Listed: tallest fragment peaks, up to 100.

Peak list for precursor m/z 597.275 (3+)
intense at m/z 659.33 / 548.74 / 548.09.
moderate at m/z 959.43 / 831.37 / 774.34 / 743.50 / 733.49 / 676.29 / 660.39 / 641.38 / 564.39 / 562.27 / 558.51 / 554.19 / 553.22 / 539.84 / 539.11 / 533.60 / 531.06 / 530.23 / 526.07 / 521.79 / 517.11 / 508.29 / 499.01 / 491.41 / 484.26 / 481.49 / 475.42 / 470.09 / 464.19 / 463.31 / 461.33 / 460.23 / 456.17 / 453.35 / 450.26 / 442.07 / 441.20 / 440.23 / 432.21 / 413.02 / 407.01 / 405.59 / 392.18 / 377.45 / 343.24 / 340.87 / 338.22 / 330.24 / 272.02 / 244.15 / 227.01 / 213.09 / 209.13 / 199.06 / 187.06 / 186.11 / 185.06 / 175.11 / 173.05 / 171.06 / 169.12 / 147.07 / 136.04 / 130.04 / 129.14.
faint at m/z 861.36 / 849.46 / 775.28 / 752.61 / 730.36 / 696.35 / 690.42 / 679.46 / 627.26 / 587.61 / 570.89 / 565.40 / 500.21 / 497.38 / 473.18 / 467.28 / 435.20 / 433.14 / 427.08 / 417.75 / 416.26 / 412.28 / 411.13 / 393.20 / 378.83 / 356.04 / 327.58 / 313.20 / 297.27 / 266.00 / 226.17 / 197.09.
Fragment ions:
| m/z | ion |
|---|---|
| 147.07 | y(1) |
| 392.18 | y(4) |
| 463.31 | y(5) |
| 562.27 | y(6) |
| 659.33 | y(7) |
| 330.24 | y(7)++ |
| 730.36 | y(8) |
| 690.42 | y(14)++ |
| 244.15 | b(2) |
| 411.13 | b(3) |
| 743.50 | b(14)++ |
| 313.20 | b(3)-H3PO4 |
| 460.23 | b(4)-H3PO4 |
| 676.29 | b(6)-H3PO4 |
| 129.14 | a(1) or y(1)-H2O |
| 416.26 | y(9)++ or b(7)++ |
| 831.37 | b(7) or y(9) |
| 959.43 | y(10) or b(8) |
| 464.19 | y(5) 13C |
| 660.39 | y(7) 13C |
Interpretation: RSS[+79.9663]FSEGQTAPVASGTK, moderate, 75%; or RS[+79.9663]SFSEGQTAPVASGTK, very weak, 10%; or RSSFS[+79.9663]EGQTAPVASGTK, very weak, 5%
Protein match: Run domain Beclin-1-interacting and cysteine-rich domain-containing protein (Rubcn, Q80U62)
Neutral mass: 1788.803 Da

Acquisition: Sampled organism(s): Mus musculus. Data were collected on Orbitrap Fusion Lumos. The fragment scans are low resolution (about ±0.5 m/z).